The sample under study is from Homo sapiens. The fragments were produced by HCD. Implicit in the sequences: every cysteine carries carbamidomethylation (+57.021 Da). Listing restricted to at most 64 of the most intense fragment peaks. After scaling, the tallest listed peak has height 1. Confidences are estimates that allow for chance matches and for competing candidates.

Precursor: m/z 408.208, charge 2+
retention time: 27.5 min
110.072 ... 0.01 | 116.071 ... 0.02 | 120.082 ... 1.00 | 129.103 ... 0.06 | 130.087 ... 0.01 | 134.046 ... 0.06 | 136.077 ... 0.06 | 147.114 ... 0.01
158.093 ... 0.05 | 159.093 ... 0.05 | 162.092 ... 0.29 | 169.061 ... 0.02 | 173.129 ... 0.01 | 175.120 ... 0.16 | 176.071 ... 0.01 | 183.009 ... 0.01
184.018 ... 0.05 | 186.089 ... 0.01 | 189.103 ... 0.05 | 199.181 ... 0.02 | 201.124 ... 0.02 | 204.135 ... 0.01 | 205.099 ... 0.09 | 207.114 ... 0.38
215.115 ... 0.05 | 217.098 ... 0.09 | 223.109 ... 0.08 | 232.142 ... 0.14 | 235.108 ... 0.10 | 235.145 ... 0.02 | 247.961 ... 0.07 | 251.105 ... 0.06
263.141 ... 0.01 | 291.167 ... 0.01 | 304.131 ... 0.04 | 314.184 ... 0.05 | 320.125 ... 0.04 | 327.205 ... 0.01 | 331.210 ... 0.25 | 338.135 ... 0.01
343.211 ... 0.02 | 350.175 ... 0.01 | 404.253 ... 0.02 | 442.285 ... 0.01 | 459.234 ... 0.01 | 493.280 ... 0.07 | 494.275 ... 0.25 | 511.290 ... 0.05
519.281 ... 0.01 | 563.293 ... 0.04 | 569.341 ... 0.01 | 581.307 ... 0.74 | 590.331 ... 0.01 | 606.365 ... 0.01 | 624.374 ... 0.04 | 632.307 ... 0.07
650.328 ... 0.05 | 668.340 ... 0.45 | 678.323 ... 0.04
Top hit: FSSYVGR (firm)
Modified residues: none | Intensity explained: 76% | Cleavages seen: 6 of 6 | Order not shown by the fragments: none
Peaks accounted for:
  120.082 Imm-F
  136.077 Imm-Y
  158.093 y1-NH3
  175.120 y1
  207.114 a2
  215.115 y2-NH3
  217.098 b2-H2O
  223.109 internal SY-CO
  232.142 y2
  235.108 b2
  235.145 internal YV-CO
  251.105 internal SY
  263.141 internal YV
  304.131 b3-H2O
  314.184 y3-NH3
  320.125 internal SSY-H2O
  331.210 y3
  338.135 internal SSY
  350.175 internal SYV
  494.275 y4
  563.293 y5-H2O
  581.307 y5
  650.328 y6-H2O
  668.340 y6